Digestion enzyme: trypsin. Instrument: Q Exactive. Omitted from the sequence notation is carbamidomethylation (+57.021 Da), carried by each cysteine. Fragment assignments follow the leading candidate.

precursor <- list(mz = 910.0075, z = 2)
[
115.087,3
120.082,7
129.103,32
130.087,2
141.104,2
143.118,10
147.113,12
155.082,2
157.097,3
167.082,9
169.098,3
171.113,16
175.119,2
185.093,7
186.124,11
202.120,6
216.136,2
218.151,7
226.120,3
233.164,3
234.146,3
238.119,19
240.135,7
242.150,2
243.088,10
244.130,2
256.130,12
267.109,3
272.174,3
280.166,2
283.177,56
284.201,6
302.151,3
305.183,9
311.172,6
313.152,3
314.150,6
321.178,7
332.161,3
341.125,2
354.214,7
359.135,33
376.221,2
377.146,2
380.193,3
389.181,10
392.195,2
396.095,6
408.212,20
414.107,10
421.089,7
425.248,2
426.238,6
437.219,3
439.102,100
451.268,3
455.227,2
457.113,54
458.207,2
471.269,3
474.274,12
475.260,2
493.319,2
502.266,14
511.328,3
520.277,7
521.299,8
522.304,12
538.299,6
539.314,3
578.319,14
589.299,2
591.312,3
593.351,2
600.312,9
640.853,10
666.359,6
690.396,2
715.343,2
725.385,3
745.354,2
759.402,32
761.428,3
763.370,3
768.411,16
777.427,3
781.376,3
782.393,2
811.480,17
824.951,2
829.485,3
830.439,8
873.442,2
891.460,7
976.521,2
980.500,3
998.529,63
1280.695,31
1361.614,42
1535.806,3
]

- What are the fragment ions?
  y1 +K = 147.113 | y2 +A = 218.151 | y3 +S = 305.183 | y4 +A = 376.221 | y6 +GS = 520.277 | y7 +A = 591.312 | y9 +PA = 759.402 | y10 +A = 830.439 | y12 +PA = 998.529 | y15 +PGK = 1280.695 | y15²⁺ = 640.853 | y18 +PSA = 1535.806 | y18²⁺ = 768.411 | y19²⁺ +L = 824.951 | b2 +GI = 171.113 | b3 +L = 284.201 | b6 +PSA = 539.314 | y1-H2O = 129.103 | y1-NH3 = 130.087 | y6-H2O = 502.266 | b10-NH3²⁺ = 451.268 | b12-NH3²⁺ = 522.304 | a2 = 143.118 | a6 = 511.328 | internal APG = 226.120 | internal PSA-H2O = 238.119 | internal PAA = 240.135 | internal PSA = 256.130 | internal PGK = 283.177 | internal AAPA = 311.172 | internal SAPG = 313.152 | internal APGK = 354.214 | internal PAAGSA = 455.227 | internal PSAPGK = 538.299

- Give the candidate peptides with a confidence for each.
  - GILPSAPGKPAAPAAGSASAK	0.99

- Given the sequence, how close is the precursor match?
  Calculated m/z 910.0072 implies an error of +0.3 ppm.